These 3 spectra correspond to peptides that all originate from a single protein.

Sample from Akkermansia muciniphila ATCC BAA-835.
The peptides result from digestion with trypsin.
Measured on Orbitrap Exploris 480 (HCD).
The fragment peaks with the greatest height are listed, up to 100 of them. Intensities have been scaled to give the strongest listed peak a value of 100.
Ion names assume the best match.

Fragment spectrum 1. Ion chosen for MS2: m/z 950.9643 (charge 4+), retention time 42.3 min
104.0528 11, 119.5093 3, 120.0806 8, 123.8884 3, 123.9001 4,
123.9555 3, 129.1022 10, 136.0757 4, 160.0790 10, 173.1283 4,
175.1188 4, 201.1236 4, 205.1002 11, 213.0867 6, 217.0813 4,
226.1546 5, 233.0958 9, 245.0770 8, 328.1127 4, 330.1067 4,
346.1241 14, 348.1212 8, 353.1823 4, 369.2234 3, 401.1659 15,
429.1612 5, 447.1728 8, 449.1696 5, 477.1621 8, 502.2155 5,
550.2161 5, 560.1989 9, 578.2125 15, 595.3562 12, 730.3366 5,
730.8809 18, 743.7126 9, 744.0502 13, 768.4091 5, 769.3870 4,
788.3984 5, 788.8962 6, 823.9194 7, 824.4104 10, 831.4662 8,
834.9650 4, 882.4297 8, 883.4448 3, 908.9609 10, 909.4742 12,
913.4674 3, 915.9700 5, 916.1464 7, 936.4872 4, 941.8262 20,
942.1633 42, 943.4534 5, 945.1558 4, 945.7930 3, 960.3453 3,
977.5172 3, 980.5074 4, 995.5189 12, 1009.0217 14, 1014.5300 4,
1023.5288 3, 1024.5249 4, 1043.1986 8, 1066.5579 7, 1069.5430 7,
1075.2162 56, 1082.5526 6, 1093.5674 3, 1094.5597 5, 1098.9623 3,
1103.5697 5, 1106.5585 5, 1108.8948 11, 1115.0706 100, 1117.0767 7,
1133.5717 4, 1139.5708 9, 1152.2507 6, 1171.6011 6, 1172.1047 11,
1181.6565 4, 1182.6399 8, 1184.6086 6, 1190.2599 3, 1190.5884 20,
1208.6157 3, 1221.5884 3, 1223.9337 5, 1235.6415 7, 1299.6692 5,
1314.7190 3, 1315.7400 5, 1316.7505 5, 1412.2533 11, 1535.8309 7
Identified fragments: 175.1188 (y1) | 730.8809 (y13++) | 788.3984 (y14++) | 823.9194 (y15++) | 908.9609 (y17++) | 1009.0217 (y19++) | 1066.5579 (y20++) | 1115.0706 (y21++) | 743.7126 (y21+++) | 1171.6011 (y22++) | 1235.6415 (y23++) | 1299.6692 (y24++) | 909.4742 (y25+++) | 1412.2533 (y26++) | 941.8262 (y26+++) | 1075.2162 (y30+++) | 1108.8948 (y31+++) | 1190.2599 (y33+++) | 1223.9337 (y34+++) | 233.0958 (b2) | 348.1212 (b3) | 477.1621 (b4) | 578.2125 (b5) | 730.3366 (b13++) | 1106.5585 (y21-NH3++) | 330.1067 (b3-H2O) | 560.1989 (b5-H2O) | 960.3453 (b9-H2O) | 205.1002 (a2) | 449.1696 (a4) | 550.2161 (a5) | 173.1283 (int(LS-CO)) | 201.1236 (int(LS)) | 213.0867 (int(DP)) | 217.0813 (int(TD)) | 226.1546 (int(PK)) | 245.0770 (int(DE)) | 328.1127 (int(TDE-H2O)) | 346.1241 (int(TDE)) | 401.1659 (int(PSTD)) | 447.1728 (int(TDET)) | 595.3562 (int(PKQQI)) | 104.0528 (imm. M) | 120.0806 (imm. F) | 744.0502 (y21+++ isotope) | 788.8962 (y14++ isotope) | 942.1633 (y26+++ isotope) | 1172.1047 (y22++ isotope)
Possible identities:
- MTDETPSTDPKQQIPDLSGLADFQFGPAWARPGAR (99%)

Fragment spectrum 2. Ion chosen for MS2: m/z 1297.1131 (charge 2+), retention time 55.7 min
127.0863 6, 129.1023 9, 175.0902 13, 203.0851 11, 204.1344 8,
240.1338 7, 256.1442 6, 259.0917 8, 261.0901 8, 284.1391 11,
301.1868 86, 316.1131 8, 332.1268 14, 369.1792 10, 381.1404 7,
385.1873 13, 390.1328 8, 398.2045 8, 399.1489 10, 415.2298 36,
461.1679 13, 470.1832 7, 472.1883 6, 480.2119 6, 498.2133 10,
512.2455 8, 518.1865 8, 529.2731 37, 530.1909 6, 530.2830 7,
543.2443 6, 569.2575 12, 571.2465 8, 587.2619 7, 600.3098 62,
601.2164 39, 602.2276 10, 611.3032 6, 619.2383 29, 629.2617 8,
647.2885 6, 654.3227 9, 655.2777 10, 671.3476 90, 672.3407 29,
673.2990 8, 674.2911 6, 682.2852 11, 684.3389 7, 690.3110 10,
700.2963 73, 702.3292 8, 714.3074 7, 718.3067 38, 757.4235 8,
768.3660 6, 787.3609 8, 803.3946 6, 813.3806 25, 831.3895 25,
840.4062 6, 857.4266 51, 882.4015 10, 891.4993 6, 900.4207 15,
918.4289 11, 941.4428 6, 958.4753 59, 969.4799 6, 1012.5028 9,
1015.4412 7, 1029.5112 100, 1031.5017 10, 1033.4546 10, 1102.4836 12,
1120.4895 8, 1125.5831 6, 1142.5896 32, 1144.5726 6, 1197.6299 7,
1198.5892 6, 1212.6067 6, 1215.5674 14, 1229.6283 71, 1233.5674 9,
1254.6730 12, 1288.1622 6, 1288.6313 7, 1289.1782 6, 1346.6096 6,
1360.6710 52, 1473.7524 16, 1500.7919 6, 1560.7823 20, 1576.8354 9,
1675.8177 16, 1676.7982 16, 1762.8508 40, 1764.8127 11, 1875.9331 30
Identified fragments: 204.1344 (y2) | 301.1868 (y3) | 415.2298 (y4) | 529.2731 (y5) | 600.3098 (y6) | 671.3476 (y7) | 857.4266 (y8) | 958.4753 (y9) | 1029.5112 (y10) | 1142.5896 (y11) | 1229.6283 (y12) | 1360.6710 (y13) | 1473.7524 (y14) | 1560.7823 (y15) | 1675.8177 (y16) | 1762.8508 (y17) | 1875.9331 (y18) | 203.0851 (b2) | 332.1268 (b3) | 461.1679 (b4) | 518.1865 (b5) | 619.2383 (b6) | 718.3067 (b7) | 831.3895 (b8) | 918.4289 (b9) | 1033.4546 (b10) | 1120.4895 (b11) | 1233.5674 (b12) | 129.1023 (y1-H2O) | 398.2045 (y4-NH3) | 512.2455 (y5-NH3) | 654.3227 (y7-NH3) | 840.4062 (y8-NH3) | 941.4428 (y9-NH3) | 1212.6067 (y12-NH3) | 700.2963 (b7-H2O) | 813.3806 (b8-H2O) | 900.4207 (b9-H2O) | 1015.4412 (b10-H2O) | 1102.4836 (b11-H2O) | 1215.5674 (b12-H2O) | 1346.6096 (b13-H2O) | 175.0902 (a2) | 690.3110 (a7) | 803.3946 (a8) | 259.0917 (int(EE)) | 261.0901 (int(ME)) | 316.1131 (int(EEG)) | 390.1328 (int(MEE))
Possible identities:
- AMEEGTVLSDSLMSIATWAANNPGK (99%)

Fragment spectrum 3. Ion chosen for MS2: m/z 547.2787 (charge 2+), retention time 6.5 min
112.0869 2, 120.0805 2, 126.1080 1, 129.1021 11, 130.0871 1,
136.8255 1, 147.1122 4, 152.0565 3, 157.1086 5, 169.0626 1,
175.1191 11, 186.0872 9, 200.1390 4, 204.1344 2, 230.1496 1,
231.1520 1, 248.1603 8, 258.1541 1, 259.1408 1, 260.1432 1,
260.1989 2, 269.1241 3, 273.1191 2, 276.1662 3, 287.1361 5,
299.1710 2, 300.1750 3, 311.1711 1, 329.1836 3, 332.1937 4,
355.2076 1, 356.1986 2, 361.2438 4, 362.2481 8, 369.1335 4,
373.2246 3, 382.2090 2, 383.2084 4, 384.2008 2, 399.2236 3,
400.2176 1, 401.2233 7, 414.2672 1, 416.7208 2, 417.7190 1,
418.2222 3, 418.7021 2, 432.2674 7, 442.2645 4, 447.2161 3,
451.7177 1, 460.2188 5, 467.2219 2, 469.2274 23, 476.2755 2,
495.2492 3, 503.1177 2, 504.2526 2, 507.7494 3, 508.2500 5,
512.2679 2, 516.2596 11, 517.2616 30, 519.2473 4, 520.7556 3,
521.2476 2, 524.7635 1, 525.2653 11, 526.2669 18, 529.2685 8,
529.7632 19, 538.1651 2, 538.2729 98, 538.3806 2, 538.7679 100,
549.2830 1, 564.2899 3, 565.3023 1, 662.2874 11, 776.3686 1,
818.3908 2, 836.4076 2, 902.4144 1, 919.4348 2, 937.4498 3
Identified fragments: 175.1191 (y1) | 276.1662 (y2) | 432.2674 (y3) | 416.7208 (y6++) | 418.2222 (b3) | 662.2874 (b5) | 818.3908 (b6) | 919.4348 (b7) | 460.2188 (b7++) | 157.1086 (y1-H2O) | 258.1541 (y2-H2O) | 259.1408 (y2-NH3) | 902.4144 (b7-NH3) | 538.2729 (parent-H2O++) | 538.7679 (parent-NH3++) | 112.0869 (imm. R-NH3) | 120.0805 (imm. F)
Possible identities:
- FNREDRTR (98%)

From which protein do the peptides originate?
Uncharacterized protein (Amuc_1704, B2UMG6).

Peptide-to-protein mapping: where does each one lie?
MTDETPSTDPKQQIPDLSGLADFQFGPAWARPGAR (2-36), FNREDRTR (83-90), AMEEGTVLSDSLMSIATWAANNPGK (379-403).

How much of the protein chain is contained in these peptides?
Covered: 68 of 547 residues = 12%.